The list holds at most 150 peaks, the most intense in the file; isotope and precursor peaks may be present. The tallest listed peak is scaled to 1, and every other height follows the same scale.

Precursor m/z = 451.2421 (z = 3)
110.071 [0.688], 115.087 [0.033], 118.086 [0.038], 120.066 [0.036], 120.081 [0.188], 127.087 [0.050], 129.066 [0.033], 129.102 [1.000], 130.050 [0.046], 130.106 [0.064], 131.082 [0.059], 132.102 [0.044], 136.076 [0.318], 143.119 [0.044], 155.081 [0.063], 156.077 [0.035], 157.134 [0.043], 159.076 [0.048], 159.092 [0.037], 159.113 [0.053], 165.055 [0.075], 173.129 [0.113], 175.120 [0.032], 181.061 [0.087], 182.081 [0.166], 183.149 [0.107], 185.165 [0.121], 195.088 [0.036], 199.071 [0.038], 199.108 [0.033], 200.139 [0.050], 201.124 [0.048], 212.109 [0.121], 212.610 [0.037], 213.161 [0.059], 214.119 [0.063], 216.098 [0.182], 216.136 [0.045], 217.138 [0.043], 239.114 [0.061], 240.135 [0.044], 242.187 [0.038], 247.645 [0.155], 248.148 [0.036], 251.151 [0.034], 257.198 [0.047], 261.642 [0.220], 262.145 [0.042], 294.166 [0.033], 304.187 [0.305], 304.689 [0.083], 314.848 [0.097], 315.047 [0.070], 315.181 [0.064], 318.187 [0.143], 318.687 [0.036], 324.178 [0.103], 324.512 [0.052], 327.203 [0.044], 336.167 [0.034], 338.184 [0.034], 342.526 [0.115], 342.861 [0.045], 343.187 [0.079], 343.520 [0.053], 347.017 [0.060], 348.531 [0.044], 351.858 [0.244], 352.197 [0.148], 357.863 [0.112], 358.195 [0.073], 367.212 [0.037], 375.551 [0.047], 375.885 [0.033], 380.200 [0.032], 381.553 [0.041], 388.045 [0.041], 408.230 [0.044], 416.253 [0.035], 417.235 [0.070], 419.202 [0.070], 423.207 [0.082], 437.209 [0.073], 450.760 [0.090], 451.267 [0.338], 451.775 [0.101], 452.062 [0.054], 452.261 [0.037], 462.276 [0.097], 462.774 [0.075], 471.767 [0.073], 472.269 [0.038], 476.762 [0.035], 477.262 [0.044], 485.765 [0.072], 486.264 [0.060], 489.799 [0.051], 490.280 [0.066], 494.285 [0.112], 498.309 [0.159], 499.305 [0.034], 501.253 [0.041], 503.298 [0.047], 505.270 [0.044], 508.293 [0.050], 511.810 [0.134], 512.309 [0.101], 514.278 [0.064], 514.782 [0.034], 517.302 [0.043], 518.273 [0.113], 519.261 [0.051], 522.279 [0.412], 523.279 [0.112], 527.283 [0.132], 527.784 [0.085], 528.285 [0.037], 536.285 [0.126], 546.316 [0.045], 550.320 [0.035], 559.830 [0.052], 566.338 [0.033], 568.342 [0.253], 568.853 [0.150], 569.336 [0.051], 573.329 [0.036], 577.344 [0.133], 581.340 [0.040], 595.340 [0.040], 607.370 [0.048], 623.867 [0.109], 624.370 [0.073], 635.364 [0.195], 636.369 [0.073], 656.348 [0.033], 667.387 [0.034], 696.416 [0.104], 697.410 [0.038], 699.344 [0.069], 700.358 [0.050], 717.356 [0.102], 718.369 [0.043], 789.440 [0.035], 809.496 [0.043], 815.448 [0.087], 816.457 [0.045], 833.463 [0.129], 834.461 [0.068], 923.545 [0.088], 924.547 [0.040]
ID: HREVIPTHTVY (99%)
Modifications: none
Chemical formula: C61H94N18O17
Monoisotopic mass: 1350.7044 Da
Mass error: +0.0 ppm
Intensity explained: 31%
Bonds covered: 8 of 10
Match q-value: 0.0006
Source protein: Transcriptional adapter 1 (TADA1, Q96BN2)
Organism: Homo sapiens
Order not fixed by the main ion series: H1-R2, P6-T7
Interpreted peaks:
| m/z | ion |
|---|---|
| 110.071 | imm. H |
| 136.076 | imm. Y |
| 182.081 | y(1)+ |
| 212.109 | b(3)++ |
| 212.610 | b(3)++ 13C |
| 261.642 | b(4)++ |
| 262.145 | b(4)++ 13C |
| 294.166 | b(2)+ |
| 318.187 | b(5)++ |
| 318.687 | b(5)++ 13C |
| 336.167 | internal PTH |
| 338.184 | internal HTV |
| 408.230 | b(7)-H2O++ |
| 417.235 | b(7)++ |
| 423.207 | b(3)+ |
| 476.762 | b(8)-H2O++ |
| 485.765 | b(8)++ |
| 486.264 | b(8)++ 13C |
| 494.285 | a(4)+ |
| 519.261 | y(4)+ |
| 522.279 | b(4)+ |
| 523.279 | b(4)+ 13C |
| 527.283 | b(9)-H2O++ |
| 527.784 | b(9)-H2O++ 13C |
| 528.285 | b(9)-H2O++ 13C2 |
| 536.285 | b(9)++ |
| 607.370 | a(5)+ |
| 635.364 | b(5)+ |
| 636.369 | b(5)+ 13C |
| 699.344 | y(6)-H2O+ |
| 717.356 | y(6)+ |
| 815.448 | b(7)-H2O+ |
| 816.457 | b(7)-H2O+ 13C |
| 833.463 | b(7)+ |
| 834.461 | b(7)+ 13C |

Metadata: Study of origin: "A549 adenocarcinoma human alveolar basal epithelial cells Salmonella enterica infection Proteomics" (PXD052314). The study covers Escherichia coli and Homo sapiens. The samples were not digested with a protease. Recorded with HCD fragmentation (instrument: Orbitrap Exploris 480).